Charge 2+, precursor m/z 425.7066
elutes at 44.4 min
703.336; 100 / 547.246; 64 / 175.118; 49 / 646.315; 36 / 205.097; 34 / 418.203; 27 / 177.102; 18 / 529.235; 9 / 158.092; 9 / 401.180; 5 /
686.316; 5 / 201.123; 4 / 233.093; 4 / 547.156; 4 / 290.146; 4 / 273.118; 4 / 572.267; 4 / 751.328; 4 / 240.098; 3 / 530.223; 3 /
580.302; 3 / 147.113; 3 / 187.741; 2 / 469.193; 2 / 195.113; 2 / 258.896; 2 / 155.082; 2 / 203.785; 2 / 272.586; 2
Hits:
1) FGVEQDR (prob. 0.99)
Mods: none
Calculated monoisotopic mass: 849.3981 Da
Precursor mass error: +0.7 ppm
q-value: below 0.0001
Source protein: Src substrate cortactin (CTTN, Q14247)
Protein positions: 88-94
Measured neutral mass: 849.399 Da
Marked peaks:
y1-NH3	158.092
y1	175.118
a2	177.102
b2	205.097
y2-NH3	273.118
y2	290.146
y3-NH3	401.180
y3	418.203
y4-H2O	529.235
y4-NH3	530.223
y4	547.246
y5	646.315
y6-NH3	686.316
y6	703.336

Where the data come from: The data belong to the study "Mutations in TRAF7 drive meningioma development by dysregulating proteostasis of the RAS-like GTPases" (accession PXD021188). Source species: Homo sapiens. Digestion: trypsin. For these measurements the instrument was Q Exactive HF.